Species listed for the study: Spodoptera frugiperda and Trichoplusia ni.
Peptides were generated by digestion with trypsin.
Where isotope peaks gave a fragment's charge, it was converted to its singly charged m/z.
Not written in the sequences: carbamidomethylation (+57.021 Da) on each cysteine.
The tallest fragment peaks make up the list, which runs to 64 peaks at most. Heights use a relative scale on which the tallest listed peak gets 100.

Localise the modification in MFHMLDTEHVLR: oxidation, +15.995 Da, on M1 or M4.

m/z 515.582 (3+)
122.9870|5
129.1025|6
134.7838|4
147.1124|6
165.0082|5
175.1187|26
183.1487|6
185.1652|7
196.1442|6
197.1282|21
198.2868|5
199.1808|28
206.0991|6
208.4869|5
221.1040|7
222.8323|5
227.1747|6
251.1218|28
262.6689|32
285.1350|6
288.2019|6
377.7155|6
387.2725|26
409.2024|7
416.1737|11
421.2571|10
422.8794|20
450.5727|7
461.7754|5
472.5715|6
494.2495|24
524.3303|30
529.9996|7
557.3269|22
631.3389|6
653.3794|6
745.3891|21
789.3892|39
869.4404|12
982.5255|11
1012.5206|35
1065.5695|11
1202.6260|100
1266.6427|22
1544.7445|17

The residue carrying it is M4: MFHM[Oxidation]LDTEHVLR. b3 at 416.1737 and y10 at 1266.6427: consistent with M4, not with M1.

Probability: 0.95
Identified fragments: y10-CH4SO (1202.6260), y4 2+ (262.6689), y4 (524.3303), a2 (251.1218), y1 (175.1187), y3 (387.2725), p-CH4SO 3+ (494.2495), y10 (1266.6427), y10 3+ (422.8794), p (1544.7445), y7 (869.4404), y8 (982.5255), b3 (416.1737), y9-CH4SO (1065.5695), y6 2+ (377.7155), y2 (288.2019), y5 (653.3794)